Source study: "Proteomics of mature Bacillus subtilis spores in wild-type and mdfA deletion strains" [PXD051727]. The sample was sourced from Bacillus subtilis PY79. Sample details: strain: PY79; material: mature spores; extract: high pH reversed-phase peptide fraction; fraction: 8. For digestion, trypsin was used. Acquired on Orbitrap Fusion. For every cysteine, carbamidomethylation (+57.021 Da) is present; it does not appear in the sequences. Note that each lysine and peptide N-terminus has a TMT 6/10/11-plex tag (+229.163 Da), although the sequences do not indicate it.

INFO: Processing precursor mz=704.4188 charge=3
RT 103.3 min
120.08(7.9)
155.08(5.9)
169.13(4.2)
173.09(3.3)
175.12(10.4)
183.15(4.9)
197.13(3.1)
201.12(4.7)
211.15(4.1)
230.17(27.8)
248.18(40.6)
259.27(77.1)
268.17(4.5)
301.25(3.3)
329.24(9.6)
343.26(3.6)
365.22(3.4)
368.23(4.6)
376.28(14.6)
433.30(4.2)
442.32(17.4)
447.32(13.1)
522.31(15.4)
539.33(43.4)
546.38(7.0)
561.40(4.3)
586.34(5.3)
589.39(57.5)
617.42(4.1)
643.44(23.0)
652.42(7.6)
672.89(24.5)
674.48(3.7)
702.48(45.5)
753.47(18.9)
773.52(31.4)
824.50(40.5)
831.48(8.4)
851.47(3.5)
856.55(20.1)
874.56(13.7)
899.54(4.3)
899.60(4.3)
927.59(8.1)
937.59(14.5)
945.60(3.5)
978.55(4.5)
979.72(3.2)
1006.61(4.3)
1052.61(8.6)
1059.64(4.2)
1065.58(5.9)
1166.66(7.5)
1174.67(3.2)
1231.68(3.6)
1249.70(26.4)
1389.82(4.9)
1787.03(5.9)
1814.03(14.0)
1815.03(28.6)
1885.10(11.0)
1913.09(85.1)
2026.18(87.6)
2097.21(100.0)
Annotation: 589.39 b_3; 702.48 b_4; 539.33 y_5; 824.50 y_8; 773.52 b_5; 230.17 cleaved tag; 856.55 b_6-H2O; 753.47 y_7; 442.32 b_2; 522.31 y_5-NH3; 937.59 y_9; 874.56 b_6; 175.12 y_1; 329.24 b_1; 1052.61 y_10; 927.59 b_7-H2O; 120.08 immonium F; 652.42 y_6; 1166.66 y_11; 368.23 y_3-NH3; 268.17 int IPG; 561.40 a_3; 1059.64 b_8; 674.48 a_4; 945.60 b_7; 365.22 int IPGP; 301.25 a_1; 1174.67 b_9
Putative peptide: VLFIATANN(+0.98)LATIPGPLR
Est. probability: 0.99
PTMs: deamidation on N9; Molecular formula: C95[13C]4H164N23[15N]O26; Calculated monoisotopic mass: 2110.2353 Da; Matched intensity: 40%; Backbone bonds with an ion: 14 of 17; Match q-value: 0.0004; Organism: Bacillus subtilis; Observed mass: 2110.235 Da